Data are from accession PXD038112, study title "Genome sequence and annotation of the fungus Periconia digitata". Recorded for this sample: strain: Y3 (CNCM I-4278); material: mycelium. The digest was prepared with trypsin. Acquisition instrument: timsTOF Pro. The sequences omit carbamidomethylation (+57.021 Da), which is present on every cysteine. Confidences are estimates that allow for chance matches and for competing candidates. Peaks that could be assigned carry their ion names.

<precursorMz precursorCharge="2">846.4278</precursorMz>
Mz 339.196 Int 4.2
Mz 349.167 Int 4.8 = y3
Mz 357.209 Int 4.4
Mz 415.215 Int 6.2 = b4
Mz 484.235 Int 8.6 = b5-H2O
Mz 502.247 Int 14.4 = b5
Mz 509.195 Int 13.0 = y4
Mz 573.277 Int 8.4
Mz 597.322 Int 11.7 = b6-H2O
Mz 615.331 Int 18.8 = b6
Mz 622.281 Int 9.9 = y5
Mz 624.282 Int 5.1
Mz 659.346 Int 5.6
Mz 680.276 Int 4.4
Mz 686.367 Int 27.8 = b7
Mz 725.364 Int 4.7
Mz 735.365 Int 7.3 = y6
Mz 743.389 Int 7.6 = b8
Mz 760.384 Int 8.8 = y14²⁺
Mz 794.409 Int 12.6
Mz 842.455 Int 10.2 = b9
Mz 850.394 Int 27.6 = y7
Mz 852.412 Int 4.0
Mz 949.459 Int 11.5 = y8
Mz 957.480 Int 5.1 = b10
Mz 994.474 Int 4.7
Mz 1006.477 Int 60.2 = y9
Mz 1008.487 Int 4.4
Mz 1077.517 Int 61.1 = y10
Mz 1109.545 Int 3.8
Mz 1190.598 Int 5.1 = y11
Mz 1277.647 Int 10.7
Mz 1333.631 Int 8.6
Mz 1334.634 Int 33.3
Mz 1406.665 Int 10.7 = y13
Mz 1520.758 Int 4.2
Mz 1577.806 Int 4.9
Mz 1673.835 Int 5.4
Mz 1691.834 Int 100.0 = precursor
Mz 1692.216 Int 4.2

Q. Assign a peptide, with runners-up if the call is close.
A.
#1 TAIESLAGVDILCSDK, 99%

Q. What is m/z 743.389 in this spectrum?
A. The peak at m/z 743.389 belongs to b8, i.e. the first 8 residues (TAIESLAG), charge 1+.

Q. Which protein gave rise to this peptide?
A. Plasma membrane ATPase (PDIGIT_LOCUS4221, A0A9W4U9B9), residues 423 to 438.